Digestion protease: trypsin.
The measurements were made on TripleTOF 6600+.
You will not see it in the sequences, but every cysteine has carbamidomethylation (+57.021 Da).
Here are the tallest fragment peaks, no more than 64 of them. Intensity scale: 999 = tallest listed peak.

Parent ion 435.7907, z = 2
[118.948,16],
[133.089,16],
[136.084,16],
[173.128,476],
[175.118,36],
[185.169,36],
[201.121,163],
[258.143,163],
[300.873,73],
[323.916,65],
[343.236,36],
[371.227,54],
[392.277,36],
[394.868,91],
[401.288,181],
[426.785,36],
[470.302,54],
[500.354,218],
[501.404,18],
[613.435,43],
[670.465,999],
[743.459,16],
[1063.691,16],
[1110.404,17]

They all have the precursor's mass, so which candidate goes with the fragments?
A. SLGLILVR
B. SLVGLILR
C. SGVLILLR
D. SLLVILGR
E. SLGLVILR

Answer: E (SLGLVILR). b and y ions matched to peaks: 8 for A, 6 for B, 4 for C, 4 for D and 10 for E.

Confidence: 99%
Annotated peaks: 175.12 y(1), 401.29 y(3), 500.35 y(4), 613.44 y(5), 670.47 y(6), 392.28 y(7)^2, 201.12 b(2), 258.14 b(3), 371.23 b(4), 470.30 b(5), 173.13 a(2), 426.79 parent-H2O^2